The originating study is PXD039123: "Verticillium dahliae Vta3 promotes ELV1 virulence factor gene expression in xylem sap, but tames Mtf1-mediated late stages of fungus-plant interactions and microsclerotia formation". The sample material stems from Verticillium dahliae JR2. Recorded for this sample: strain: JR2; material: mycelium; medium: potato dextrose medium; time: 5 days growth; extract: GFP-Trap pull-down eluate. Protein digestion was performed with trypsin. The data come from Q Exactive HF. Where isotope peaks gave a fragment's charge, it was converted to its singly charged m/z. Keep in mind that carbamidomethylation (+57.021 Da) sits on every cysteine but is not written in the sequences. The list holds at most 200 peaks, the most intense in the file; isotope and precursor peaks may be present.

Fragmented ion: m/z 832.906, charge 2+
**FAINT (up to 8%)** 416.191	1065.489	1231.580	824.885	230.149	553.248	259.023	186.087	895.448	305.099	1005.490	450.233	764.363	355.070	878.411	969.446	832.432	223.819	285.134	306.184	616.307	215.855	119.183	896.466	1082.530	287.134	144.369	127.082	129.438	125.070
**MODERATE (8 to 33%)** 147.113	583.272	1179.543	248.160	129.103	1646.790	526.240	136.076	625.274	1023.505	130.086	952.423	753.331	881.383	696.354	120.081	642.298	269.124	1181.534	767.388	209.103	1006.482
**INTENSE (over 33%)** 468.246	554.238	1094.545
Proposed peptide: QGTFHAQQAIDYGTK (confidence 0.99)
PTMs: none
Elemental formula: C73H109N21O24
Share of listed intensity explained: 82%
From protein: Succinate--CoA ligase [ADP-forming] subunit alpha, mitochondrial (BJF96_g9706, A0A2J8DGA1)
Protein positions: 55-69
Organism: Verticillium dahliae
Residues whose order the peaks leave open: Q1-G2, Y12-G13
Peak annotations:
* 120.081 = imm F
* 129.103 = y1-H2O
* 130.086 = y1-NH3
* 136.076 = imm Y
* 147.113 = y1
* 186.087 = b2
* 209.103 = internal HA
* 230.149 = y2-H2O
* 248.160 = y2
* 269.124 = b3-H2O
* 285.134 = internal FH
* 287.134 = b3
* 416.191 = b4-H2O
* 450.233 = y4-H2O
* 468.246 = y4
* 553.248 = b5-H2O
* 554.238 = b5-NH3
* 583.272 = y5
* 616.307 = y11 2+
* 625.274 = b6-NH3
* 642.298 = b6
* 696.354 = y6
* 753.331 = b7-NH3
* 767.388 = y7
* 878.411 = y8-NH3
* 881.383 = b8-NH3
* 895.448 = y8
* 952.423 = b9-NH3
* 969.446 = b9
* 1005.490 = y9-H2O
* 1006.482 = y9-NH3
* 1023.505 = y9
* 1082.530 = b10
* 1094.545 = y10
* 1179.543 = b11-H2O